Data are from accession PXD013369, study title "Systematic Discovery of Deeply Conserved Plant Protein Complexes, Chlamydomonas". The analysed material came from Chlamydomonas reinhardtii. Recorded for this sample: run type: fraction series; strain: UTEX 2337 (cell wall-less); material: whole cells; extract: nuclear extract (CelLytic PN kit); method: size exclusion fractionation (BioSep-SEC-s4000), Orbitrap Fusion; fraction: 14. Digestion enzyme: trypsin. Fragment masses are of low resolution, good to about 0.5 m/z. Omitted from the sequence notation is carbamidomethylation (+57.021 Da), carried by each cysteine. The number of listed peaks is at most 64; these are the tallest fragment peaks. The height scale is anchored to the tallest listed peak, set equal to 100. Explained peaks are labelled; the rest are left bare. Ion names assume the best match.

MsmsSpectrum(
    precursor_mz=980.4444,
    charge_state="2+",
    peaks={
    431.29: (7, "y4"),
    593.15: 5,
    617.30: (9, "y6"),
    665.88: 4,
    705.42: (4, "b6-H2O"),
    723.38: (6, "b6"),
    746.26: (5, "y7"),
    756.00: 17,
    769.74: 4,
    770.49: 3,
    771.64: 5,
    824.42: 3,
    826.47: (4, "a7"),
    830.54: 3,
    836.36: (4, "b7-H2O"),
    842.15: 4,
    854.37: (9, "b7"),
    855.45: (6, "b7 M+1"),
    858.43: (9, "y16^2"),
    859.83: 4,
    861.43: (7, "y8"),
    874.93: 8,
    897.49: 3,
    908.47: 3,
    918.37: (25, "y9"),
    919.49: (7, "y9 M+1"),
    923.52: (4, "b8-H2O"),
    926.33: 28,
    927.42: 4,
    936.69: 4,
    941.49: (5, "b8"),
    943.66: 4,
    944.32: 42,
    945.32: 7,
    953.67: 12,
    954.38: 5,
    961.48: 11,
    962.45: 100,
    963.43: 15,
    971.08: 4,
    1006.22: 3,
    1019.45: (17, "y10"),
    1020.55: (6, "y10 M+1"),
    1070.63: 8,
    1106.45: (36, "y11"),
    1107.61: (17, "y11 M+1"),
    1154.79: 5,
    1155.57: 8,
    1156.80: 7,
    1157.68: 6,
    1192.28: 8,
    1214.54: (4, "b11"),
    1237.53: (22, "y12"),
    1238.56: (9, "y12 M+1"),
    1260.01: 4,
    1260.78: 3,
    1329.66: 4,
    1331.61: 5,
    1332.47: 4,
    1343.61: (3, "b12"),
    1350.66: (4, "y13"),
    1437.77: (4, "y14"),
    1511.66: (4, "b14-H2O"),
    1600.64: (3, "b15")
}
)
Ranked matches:
1) LMYDSLMSTGDESVANAR 0.99
Error: +1.5 ppm
Cleavages seen: 12 of 17
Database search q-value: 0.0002
Source protein: Phosphoenolpyruvate carboxylase 1 (Ppc1, P81831)
Location: 416-433
Species: Chlamydomonas reinhardtii
Observed mass: 1958.874 Da
Order taken from the database: L1-M2, Y3-D4, S13-V14, N16-R18